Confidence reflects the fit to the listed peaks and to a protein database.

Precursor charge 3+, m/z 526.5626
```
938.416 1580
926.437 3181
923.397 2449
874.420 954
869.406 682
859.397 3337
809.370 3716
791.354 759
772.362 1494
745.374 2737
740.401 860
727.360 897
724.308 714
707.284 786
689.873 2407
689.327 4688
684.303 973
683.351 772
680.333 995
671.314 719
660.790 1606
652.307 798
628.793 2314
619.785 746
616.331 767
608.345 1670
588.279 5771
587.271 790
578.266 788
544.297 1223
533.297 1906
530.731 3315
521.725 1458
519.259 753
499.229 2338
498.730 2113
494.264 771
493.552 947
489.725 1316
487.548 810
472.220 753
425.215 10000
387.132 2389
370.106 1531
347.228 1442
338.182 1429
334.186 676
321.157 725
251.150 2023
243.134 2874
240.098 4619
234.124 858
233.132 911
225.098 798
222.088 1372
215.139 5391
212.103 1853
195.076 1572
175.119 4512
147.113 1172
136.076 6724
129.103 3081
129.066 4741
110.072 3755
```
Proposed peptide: EQM[Oxidation]LHSM[Oxidation]TYSYR (secure)
Mods: oxidation on M3 and oxidation on M7
Chemical formula: C66H100N18O23S2
Calculated mass: 1576.6650 Da
Precursor error: +0.6 ppm
Intensity explained: 54%
Bonds covered: 9 of 11
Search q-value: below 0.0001
Source protein: Large ribosomal subunit protein bL20 (rplT, Q0RFA0)
Location: 37-48
Protein's organism: Frankia alni
Measured neutral mass: 1576.666 Da
Marked peaks: 110.072 (H immonium), 136.076 (Y immonium), 175.119 (y1), 225.098 (HS internal), 240.098 (b2-H2O), 251.150 (LH internal), 321.157 (y2-NH3), 338.182 (y2), 387.132 (b3-H2O), 425.215 (y3), 498.730 (y8-CH4SO++), 499.229 (y8-CH4SO++ 13C), 521.725 (y8-H2O++), 530.731 (y8++), 578.266 (y9-H2O++), 587.271 (y9++), 588.279 (y4), 628.793 (y10-CH4SO++), 660.790 (y10++), 671.314 (y5-H2O), 689.327 (y5), 724.308 (b6-H2O), 772.362 (y6-CH4SO), 859.397 (y7-CH4SO), 923.397 (y7)

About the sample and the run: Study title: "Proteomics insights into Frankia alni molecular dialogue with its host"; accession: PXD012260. The sample derives from Frankia alni ACN14a. Conditions of this sample: strain: ACN14a. Enzyme used for proteolysis: trypsin. Tandem mass spectra were obtained on Q Exactive.